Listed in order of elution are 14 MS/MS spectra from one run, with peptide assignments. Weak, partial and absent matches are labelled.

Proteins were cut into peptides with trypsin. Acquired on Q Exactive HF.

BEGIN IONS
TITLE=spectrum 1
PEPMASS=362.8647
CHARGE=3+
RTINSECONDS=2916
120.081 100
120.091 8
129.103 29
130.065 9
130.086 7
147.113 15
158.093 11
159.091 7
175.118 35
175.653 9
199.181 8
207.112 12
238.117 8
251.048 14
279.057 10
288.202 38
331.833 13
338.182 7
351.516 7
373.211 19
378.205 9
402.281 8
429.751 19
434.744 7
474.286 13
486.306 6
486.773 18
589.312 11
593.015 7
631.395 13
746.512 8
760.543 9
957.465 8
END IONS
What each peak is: 158.093 is y(1)-NH3+, 159.091 is imm(W), 175.118 is y(1)+, 288.202 is y(2)+, 373.211 is y(5)++, 429.751 is y(6)++, 474.286 is y(3)+, 486.773 is y(7)++, 589.312 is y(4)+
Best candidate: NNLRDWLR - confident, 99%

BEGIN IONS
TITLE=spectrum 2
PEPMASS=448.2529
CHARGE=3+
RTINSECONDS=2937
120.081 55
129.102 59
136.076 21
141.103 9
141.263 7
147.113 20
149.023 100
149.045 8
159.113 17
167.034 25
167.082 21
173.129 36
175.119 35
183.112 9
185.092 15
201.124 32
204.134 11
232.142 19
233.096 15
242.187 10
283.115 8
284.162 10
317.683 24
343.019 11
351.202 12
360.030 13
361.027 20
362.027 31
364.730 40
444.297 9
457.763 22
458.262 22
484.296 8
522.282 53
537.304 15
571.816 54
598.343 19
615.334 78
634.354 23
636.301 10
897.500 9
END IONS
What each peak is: 173.129 is a(2)+, 175.119 is y(1)+, 183.112 is b(2)-H2O+, 201.124 is b(2)+, 364.730 is y(6)++, 444.297 is y(3)+, 457.763 is y(8)++, 458.262 is y(8)++ isotope, 484.296 is y(4)-NH3+, 522.282 is y(9)++, 571.816 is y(10)++, 598.343 is y(5)-NH3+, 615.334 is y(11)++, 897.500 is y(8)-NH3+
Best candidate: LSVEADINGLRR - confident, 99%

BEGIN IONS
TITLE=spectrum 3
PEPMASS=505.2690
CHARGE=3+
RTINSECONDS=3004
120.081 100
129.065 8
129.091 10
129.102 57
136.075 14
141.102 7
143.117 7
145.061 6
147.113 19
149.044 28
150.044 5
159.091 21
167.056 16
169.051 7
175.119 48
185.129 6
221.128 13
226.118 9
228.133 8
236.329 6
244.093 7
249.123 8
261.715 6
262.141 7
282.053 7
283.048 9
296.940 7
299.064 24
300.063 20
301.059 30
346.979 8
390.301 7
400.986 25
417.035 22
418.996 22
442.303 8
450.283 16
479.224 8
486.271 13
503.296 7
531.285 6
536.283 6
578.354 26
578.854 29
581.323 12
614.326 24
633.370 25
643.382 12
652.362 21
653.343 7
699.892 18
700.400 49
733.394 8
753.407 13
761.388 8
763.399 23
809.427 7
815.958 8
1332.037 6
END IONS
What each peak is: 120.081 is imm(F), 175.119 is y(1)+, 450.283 is y(3)+, 486.271 is b(4)+, 581.323 is y(4)+, 614.326 is b(5)+, 652.362 is y(5)+, 753.407 is y(6)+, 761.388 is b(6)+
Best candidate: RISEQFTAMFKR - fairly confident, 95%

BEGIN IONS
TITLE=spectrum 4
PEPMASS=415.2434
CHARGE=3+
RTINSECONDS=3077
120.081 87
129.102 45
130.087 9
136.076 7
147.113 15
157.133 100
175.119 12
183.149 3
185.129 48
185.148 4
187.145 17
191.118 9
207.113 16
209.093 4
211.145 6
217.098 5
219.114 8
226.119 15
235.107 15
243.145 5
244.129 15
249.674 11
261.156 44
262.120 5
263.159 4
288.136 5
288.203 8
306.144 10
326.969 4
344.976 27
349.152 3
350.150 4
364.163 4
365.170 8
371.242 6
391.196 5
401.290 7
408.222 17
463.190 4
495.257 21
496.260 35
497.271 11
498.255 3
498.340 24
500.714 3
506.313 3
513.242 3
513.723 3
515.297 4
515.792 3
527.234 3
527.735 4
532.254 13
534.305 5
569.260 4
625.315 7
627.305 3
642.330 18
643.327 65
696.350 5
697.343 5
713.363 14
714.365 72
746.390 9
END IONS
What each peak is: 136.076 is imm(Y), 175.119 is y(1)+, 187.145 is a(2)+, 249.674 is y(4)++, 288.203 is y(2)+, 371.242 is b(3)+, 401.290 is y(3)+, 498.340 is y(4)+, 506.313 is a(4)+, 515.297 is y(8)++, 534.305 is b(4)+, 746.390 is b(6)+
Best candidate: TIRYPDPLIR - fairly confident, 90%

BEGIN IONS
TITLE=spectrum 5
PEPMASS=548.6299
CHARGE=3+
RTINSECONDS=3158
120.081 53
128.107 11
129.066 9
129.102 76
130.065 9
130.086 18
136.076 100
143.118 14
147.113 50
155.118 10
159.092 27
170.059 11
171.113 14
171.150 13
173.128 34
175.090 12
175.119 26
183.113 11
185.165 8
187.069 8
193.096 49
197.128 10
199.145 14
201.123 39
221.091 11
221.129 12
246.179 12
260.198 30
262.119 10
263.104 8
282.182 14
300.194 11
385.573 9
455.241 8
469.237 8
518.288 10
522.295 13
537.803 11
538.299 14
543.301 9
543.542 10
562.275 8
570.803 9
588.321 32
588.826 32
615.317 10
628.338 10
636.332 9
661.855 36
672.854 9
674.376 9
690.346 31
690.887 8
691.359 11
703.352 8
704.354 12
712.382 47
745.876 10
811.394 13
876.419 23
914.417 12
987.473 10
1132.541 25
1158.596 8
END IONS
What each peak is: 129.102 is y(1)-H2O+, 130.086 is y(1)-NH3+, 147.113 is y(1)+, 159.092 is imm(W), 173.128 is a(2)+, 183.113 is b(2)-H2O+, 201.123 is b(2)+, 282.182 is b(3)-H2O+, 300.194 is b(3)+, 518.288 is y(5)+, 615.317 is y(6)-H2O+, 672.854 is y(13)++, 690.346 is y(7)+, 876.419 is y(8)+, 1132.541 is y(11)+
Best candidate: VTVVLGAQWGDEGKGK - fairly confident, 90%

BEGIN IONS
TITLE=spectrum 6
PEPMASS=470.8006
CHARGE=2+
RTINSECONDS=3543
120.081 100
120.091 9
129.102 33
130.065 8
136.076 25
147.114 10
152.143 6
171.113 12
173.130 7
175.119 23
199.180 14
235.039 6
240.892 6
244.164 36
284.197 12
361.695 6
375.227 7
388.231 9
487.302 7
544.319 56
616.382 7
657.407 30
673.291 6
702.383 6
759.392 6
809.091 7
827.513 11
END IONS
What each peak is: 171.113 is b(2)+, 175.119 is y(1)+, 284.197 is b(3)+, 388.231 is y(3)+, 487.302 is y(4)+, 544.319 is y(5)+, 657.407 is y(6)+, 827.513 is y(8)+
Best candidate: LGIIGVVNR - confident, 98%

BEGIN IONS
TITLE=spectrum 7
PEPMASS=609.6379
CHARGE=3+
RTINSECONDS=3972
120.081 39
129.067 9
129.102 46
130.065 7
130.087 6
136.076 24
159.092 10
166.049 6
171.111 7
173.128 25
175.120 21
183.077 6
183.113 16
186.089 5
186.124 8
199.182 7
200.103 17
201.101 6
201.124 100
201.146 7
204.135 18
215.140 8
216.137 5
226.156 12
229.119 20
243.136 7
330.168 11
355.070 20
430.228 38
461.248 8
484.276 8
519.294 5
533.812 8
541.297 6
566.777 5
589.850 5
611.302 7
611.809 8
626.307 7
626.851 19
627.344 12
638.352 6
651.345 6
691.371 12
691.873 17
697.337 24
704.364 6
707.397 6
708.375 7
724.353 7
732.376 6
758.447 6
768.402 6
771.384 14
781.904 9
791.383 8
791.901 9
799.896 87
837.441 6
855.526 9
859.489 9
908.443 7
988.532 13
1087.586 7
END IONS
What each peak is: 159.092 is imm(W), 175.120 is y(1)+, 201.124 is a(2)+, 229.119 is b(2)+, 484.276 is y(8)++, 533.812 is y(9)++, 626.851 is y(10)++, 691.371 is y(11)++, 691.873 is y(11)++ isotope, 724.353 is y(6)-NH3+, 771.384 is y(12)++, 791.383 is y(13)-NH3++, 799.896 is y(13)++, 837.441 is y(7)-NH3+
Best candidate: DLGC[+57.0215]EWVILGHSERR - confident, 98%

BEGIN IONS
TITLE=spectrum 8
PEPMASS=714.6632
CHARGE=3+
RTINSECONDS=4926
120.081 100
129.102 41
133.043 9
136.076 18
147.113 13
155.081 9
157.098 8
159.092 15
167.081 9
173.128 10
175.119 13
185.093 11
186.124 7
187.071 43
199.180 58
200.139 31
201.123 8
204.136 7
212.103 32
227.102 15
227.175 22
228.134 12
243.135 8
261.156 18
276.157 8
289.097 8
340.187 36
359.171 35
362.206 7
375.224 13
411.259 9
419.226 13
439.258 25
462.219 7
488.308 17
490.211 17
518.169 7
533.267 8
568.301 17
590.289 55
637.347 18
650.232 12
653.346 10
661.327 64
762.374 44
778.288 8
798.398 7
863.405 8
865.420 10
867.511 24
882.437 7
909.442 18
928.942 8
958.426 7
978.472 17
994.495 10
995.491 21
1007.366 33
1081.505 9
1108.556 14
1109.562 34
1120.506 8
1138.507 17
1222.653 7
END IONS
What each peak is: 120.081 is imm(F), 129.102 is y(1)-H2O+, 133.043 is imm(C(cam)), 147.113 is y(1)+, 186.124 is y(2)-H2O+, 199.180 is a(2)+, 204.136 is y(2)+, 227.175 is b(2)+, 261.156 is y(3)+, 359.171 is internal PNF, 362.206 is y(4)+, 419.226 is y(5)+, 490.211 is internal PNFM, 533.267 is y(6)+, 590.289 is y(7)+, 661.327 is y(8)+, 762.374 is y(9)+, 909.442 is y(10)+, 1120.506 is y(13)-H2O+, 1138.507 is y(13)+
Best candidate: IIPNFMC[+57.0215]QGGDFTAGNGTGGK - confident, 99%

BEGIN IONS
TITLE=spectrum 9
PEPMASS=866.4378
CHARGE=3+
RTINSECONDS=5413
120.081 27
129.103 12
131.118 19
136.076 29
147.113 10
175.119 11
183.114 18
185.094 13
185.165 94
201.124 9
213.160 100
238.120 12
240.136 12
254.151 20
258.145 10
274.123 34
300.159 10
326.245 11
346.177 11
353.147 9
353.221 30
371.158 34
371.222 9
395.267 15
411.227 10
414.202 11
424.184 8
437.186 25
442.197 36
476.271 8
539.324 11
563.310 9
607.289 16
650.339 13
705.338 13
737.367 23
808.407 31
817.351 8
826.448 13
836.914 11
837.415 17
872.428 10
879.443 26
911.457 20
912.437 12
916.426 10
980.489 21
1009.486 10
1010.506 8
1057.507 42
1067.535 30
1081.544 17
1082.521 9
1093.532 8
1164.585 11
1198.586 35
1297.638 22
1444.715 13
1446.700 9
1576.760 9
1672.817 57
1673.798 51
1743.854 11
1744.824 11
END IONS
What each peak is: 120.081 is imm(F), 129.103 is y(1)-H2O+, 136.076 is imm(Y), 147.113 is y(1)+, 183.114 is internal IS-H2O, 185.094 is internal PS, 185.165 is a(2)+, 201.124 is internal IS, 213.160 is b(2)+, 240.136 is internal EK-H2O, 258.145 is internal EK, 326.245 is b(3)+, 371.158 is internal PSAD, 395.267 is b(4)-H2O+, 411.227 is y(3)+, 442.197 is internal PSADA, 539.324 is y(4)+, 836.914 is y(14)++, 837.415 is y(14)++ isotope, 872.428 is y(15)++, 911.457 is y(7)+, 1010.506 is y(8)+, 1057.507 is y(19)++, 1067.535 is y(9)+, 1198.586 is y(10)+, 1297.638 is y(11)+, 1444.715 is y(12)+, 1672.817 is y(14)+, 1743.854 is y(15)+
Best candidate: VIISAPSADAPMFVMGVNEEKYTK - confident, 99%
Probable co-eluting peptide: LC[+57.0215]YVALDFEQEM[+15.9949]TTAASSSSLEK (3+), giving 274.123 is b(2)+, 437.186 is b(3)+, 476.271 is y(4)+, 563.310 is y(5)+, 650.339 is y(6)+, 737.367 is y(7)+, 808.407 is y(8)+, 879.443 is y(9)+, 980.489 is y(10)+, 1081.544 is y(11)+

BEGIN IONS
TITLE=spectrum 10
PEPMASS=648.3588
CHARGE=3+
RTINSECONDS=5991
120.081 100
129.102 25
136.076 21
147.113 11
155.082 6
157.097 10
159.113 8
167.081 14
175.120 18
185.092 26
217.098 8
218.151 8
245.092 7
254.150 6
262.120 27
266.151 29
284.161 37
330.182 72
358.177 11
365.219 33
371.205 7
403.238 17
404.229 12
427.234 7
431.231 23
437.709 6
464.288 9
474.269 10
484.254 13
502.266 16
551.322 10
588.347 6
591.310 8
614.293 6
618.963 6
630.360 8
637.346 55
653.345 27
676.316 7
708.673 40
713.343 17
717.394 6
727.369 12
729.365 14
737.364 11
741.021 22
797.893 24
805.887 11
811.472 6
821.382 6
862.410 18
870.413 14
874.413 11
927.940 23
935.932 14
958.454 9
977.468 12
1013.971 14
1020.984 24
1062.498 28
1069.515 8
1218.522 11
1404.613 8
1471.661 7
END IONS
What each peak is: 175.120 is y(1)+, 330.182 is y(3)-NH3+, 404.229 is y(4)+, 588.347 is y(6)+, 717.394 is y(7)+
Best candidate: VKPLM[+15.9949]NLLETAEALGATR - tentative, 50%

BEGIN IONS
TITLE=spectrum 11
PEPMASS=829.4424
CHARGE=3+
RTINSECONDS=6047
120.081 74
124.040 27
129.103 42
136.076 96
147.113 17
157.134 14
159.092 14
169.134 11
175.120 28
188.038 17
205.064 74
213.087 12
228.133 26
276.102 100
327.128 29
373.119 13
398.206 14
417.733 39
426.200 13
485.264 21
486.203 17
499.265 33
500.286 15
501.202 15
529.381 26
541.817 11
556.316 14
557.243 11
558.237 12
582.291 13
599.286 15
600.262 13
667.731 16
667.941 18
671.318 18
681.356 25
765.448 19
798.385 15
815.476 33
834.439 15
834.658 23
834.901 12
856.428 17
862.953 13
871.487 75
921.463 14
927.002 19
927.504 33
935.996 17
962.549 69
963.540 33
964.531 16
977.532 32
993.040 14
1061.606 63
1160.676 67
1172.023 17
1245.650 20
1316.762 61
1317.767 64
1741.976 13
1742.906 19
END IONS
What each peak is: 120.081 is imm(F), 175.120 is y(1)+, 205.064 is b(2)+, 213.087 is internal PD, 228.133 is internal LN, 276.102 is b(3)+, 327.128 is internal PDN, 426.200 is internal PDNV, 486.203 is b(5)-NH3+, 529.381 is y(4)+, 582.291 is internal PDNVGV, 599.286 is b(6)-NH3+, 681.356 is b(7)-CH4SO+, 765.448 is y(14)++, 815.476 is y(7)+, 862.953 is y(16)-NH3++, 871.487 is y(16)++, 927.002 is y(17)-H2O++, 927.504 is y(17)-NH3++, 935.996 is y(17)++, 962.549 is y(8)+, 1061.606 is y(9)+, 1160.676 is y(10)+, 1316.762 is y(12)+, 1317.767 is y(12)+ isotope, 1741.976 is y(16)+
Best candidate: GM[+15.9949]ALNLEPDNVGVVVFGNDKLIR - confident, 99%

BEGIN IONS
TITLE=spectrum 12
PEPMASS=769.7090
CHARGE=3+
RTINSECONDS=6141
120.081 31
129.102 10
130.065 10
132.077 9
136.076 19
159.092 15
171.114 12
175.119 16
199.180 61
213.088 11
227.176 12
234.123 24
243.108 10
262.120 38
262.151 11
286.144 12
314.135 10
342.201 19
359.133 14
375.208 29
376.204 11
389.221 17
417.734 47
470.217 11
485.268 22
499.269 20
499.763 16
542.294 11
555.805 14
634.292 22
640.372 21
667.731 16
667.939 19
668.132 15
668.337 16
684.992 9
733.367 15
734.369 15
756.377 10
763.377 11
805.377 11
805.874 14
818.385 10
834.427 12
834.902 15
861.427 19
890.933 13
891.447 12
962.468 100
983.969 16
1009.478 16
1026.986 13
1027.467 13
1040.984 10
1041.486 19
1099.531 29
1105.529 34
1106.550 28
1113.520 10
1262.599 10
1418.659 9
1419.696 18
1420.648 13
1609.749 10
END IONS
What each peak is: 120.081 is imm(F), 136.076 is imm(Y), 159.092 is imm(W), 175.119 is y(1)+, 199.180 is a(2)+, 227.176 is b(2)+, 342.201 is b(3)+, 359.133 is internal DWG, 805.377 is y(13)++, 805.874 is b(14)-NH3++, 962.468 is y(8)+, 1040.984 is y(17)++, 1041.486 is y(17)++ isotope, 1099.531 is y(9)+, 1262.599 is y(10)+, 1609.749 is y(13)+
Best candidate: LIDWGLAEFYHPGQEYNVR - fairly confident, 90%

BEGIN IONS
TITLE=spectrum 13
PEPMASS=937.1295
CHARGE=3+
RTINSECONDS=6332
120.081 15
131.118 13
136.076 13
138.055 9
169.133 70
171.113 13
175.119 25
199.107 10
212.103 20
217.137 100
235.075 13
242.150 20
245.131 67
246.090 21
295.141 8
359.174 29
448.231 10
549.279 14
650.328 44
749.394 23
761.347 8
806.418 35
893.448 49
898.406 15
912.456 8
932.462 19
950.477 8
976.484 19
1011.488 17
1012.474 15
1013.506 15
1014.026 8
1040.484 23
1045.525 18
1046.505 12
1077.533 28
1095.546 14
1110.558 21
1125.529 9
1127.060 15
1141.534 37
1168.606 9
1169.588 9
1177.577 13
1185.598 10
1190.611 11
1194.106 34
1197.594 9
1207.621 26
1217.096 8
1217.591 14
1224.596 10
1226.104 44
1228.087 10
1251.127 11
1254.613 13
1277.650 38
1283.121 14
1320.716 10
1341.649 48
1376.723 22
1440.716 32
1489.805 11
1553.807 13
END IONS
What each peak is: 136.076 is imm(Y), 171.113 is internal PT-CO, 175.119 is y(1)+, 199.107 is internal PT, 212.103 is internal NP, 217.137 is a(2)+, 235.075 is internal M[+15.9949]S, 245.131 is b(2)+, 246.090 is internal MN, 359.174 is b(3)+, 448.231 is y(3)+, 549.279 is y(4)+, 650.328 is y(5)+, 749.394 is y(6)+, 806.418 is y(7)+, 893.448 is y(8)+, 976.484 is y(9)-CH4SO+, 1040.484 is y(9)+, 1045.525 is y(19)++, 1077.533 is y(10)-CH4SO+, 1127.060 is y(20)++, 1141.534 is y(10)+, 1177.577 is y(21)++, 1190.611 is y(11)-CH4SO+, 1194.106 is y(22)-CH4SO++, 1217.096 is y(22)-H2O++, 1217.591 is y(22)-NH3++, 1226.104 is y(22)++, 1251.127 is y(23)-CH4SO++, 1254.613 is y(11)+, 1277.650 is y(12)-CH4SO+, 1283.121 is y(23)++, 1341.649 is y(12)+, 1376.723 is y(13)-CH4SO+, 1440.716 is y(13)+, 1489.805 is y(14)-CH4SO+, 1553.807 is y(14)+
Best candidate: LMNPTYGDLNHLVSLTM[+15.9949]SGVTTC[+57.0215]LR - confident, 99%

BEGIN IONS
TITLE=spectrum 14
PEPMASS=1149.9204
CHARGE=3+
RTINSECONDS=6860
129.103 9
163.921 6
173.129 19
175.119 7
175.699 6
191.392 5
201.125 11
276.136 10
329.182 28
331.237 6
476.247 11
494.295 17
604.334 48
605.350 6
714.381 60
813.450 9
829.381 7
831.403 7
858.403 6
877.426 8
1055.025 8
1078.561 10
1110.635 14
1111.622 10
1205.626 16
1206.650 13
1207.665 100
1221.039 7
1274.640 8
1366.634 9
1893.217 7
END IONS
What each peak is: 129.103 is y(1)-H2O+, 173.129 is a(2)+, 201.125 is b(2)+, 276.136 is internal QF, 329.182 is b(3)+, 331.237 is y(3)+, 476.247 is b(4)+, 494.295 is internal PPTVV, 604.334 is y(12)++, 714.381 is y(7)+, 813.450 is y(8)+, 858.403 is b(7)-H2O+, 1110.635 is y(11)+, 1206.650 is y(23)++, 1207.665 is y(12)+
Best candidate: SIQFVDWC[+57.0215]PTGFKVGINYQPPTVVPNGDLAK - fairly confident, 90%